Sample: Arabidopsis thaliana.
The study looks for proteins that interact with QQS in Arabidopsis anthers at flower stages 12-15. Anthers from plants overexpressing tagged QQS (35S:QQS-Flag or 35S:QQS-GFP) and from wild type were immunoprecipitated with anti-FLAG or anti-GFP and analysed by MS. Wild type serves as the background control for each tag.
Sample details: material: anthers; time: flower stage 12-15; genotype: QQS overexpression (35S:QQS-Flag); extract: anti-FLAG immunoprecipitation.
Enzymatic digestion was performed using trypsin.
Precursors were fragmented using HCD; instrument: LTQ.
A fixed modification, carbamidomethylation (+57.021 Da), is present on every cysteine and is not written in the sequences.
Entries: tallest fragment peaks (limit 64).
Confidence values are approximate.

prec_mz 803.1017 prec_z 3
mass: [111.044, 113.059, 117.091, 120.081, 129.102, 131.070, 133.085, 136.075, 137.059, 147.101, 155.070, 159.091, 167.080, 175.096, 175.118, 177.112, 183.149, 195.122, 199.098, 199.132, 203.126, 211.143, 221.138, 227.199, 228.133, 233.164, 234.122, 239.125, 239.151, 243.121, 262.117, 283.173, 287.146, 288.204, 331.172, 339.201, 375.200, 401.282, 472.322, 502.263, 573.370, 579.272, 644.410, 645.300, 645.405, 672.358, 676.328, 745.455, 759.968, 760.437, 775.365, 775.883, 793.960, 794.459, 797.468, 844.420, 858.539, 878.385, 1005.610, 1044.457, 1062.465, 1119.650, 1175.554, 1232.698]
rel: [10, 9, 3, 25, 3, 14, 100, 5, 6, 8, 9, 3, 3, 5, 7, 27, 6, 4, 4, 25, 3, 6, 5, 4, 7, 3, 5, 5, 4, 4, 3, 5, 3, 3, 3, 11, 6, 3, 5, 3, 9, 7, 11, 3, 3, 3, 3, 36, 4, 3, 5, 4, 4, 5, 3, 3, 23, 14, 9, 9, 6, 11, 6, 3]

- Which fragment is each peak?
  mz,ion
175.118,y1 +R
288.204,y2 +L
401.282,y3 +I
472.322,y4 +A
573.370,y5 +T
644.410,y6 +A
745.455,y7 +T
858.539,y8 +I
1005.610,y9 +F
1119.650,y10 +N
211.143,b2 +PL
339.201,b3 +Q
502.263,b4 +Y
676.328,b6 +SS
878.385,b8 +SD
1062.465,b10 +PS
1175.554,b11 +L
1044.457,b10-H2O
183.149,a2
375.200,internal-LNF
120.081,imm(F)
136.075,imm(Y)

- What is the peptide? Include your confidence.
  PLQYSSSDPSLLNFITATAILR
Posterior probability: 99%
Competing matches: none found

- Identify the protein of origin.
  Ubiquitin-activating enzyme E1 1 (UBA1, P93028), residues 776 to 797; the same sequence is also encoded elsewhere (other genes: 2).

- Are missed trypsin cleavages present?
  No.

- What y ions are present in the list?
  y1, y2, y3, y4, y5, y6, y7, y8, y9 and y10.

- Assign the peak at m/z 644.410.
  Ion: y6. m/z: 644.410. Corresponds to the last 6 residues (ATAILR), charge 1+.